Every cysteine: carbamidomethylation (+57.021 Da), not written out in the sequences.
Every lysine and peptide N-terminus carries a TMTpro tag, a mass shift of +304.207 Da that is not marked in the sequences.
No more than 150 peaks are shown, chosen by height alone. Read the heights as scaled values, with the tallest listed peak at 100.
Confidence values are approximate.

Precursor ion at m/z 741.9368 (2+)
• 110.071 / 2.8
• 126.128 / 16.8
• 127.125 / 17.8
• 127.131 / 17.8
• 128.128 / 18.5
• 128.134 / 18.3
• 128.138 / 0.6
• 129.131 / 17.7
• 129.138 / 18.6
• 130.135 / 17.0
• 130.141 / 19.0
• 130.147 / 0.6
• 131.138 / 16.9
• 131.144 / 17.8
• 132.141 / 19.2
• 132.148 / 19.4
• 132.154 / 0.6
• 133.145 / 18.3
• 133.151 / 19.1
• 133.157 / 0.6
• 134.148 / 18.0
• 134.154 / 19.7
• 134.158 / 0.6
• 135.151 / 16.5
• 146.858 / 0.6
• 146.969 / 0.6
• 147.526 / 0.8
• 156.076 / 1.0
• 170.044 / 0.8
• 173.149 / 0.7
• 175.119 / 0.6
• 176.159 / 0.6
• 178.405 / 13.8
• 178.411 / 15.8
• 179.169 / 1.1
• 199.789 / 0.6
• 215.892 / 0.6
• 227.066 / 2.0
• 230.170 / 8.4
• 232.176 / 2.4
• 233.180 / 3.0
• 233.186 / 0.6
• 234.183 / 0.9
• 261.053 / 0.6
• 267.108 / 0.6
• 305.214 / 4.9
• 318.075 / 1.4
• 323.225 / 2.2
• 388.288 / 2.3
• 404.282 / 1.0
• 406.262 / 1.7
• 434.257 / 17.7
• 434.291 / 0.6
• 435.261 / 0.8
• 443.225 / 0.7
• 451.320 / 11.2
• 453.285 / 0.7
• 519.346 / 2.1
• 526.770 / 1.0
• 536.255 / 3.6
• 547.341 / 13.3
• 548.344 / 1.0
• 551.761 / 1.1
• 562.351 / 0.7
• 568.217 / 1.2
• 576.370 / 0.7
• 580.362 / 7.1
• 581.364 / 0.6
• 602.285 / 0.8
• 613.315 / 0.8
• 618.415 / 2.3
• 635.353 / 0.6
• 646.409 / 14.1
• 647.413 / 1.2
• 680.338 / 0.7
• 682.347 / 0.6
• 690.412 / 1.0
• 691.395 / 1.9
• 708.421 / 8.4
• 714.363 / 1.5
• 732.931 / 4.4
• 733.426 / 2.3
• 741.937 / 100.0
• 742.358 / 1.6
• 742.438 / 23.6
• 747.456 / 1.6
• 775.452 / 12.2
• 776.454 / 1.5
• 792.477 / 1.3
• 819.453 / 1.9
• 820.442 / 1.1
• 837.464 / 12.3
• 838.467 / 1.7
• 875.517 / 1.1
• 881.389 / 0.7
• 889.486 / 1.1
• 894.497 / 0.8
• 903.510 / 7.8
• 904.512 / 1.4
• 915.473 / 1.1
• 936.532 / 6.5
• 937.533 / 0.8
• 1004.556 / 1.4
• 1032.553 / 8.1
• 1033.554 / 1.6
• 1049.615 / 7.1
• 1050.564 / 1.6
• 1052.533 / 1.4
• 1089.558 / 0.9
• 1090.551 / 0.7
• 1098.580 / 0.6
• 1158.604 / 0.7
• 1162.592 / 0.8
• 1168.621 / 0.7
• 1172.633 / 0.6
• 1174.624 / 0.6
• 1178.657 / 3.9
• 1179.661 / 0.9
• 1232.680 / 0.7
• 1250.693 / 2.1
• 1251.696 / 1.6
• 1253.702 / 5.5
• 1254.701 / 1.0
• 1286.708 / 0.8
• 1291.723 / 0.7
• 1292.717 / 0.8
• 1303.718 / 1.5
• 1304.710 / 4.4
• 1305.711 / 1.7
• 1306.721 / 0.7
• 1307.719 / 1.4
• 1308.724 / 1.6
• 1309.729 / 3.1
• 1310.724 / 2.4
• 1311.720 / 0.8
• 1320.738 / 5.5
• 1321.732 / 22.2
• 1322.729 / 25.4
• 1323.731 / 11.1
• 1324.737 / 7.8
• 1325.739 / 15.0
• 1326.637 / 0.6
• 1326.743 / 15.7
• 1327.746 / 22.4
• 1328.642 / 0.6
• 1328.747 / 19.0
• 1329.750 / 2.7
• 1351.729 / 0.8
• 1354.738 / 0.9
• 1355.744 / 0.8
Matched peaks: 126.13: reporter; 127.13: reporter; 127.13: reporter; 128.13: reporter; 128.13: reporter; 128.14: reporter; 129.13: reporter; 129.14: reporter; 130.14: reporter; 130.14: reporter; 130.15: reporter; 131.14: reporter; 131.14: reporter; 132.14: reporter; 132.15: reporter; 132.15: reporter; 133.15: reporter; 133.15: reporter; 133.16: reporter; 134.15: reporter; 134.15: reporter; 134.16: reporter; 135.15: reporter; 305.21: intact tag; 406.26: a1+; 434.26: b1+; 434.29: y1-NH3+; 435.26: b1+ isotope; 451.32: y1+; 519.35: a2+; 547.34: b2+; 548.34: b2+ isotope; 562.35: y2-H2O+; 580.36: y2+; 581.36: y2+ isotope; 618.42: a3+; 646.41: b3+; 647.41: b3+ isotope; 690.41: y3-H2O+; 691.40: y3-NH3+; 708.42: y3+; 732.93: p-H2O++; 733.43: p-H2O++ isotope; 741.94: p++; 742.44: p++ isotope; 747.46: a4+; 775.45: b4+; 776.45: b4+ isotope; 819.45: y4-H2O+; 820.44: y4-NH3+; 837.46: y4+; 838.47: y4+ isotope; 875.52: a5+; 903.51: b5+; 904.51: b5+ isotope; 936.53: y5+; 937.53: y5+ isotope; 1004.56: a6+; 1032.55: b6+; 1033.55: b6+ isotope; 1049.62: y6+
Likeliest peptide: ELVEQEK
Estimated probability: 0.50
Also possible: EIVEQEK, 0.50
Leucine and isoleucine cannot be told apart here.

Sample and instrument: The analysed material came from Homo sapiens. Experimental condition: strain: HCT116; material: cell lysate; extract: soluble fraction after 48-58 °C heat gradient; multiplexed treatments: water control, O-acetyl-ADP-ribose, ADP-ribose, nicotinamide, NAD, AMP (1 mM each). Proteolytic enzyme: trypsin. Acquisition details: instrument Orbitrap Fusion Lumos, fragmentation HCD.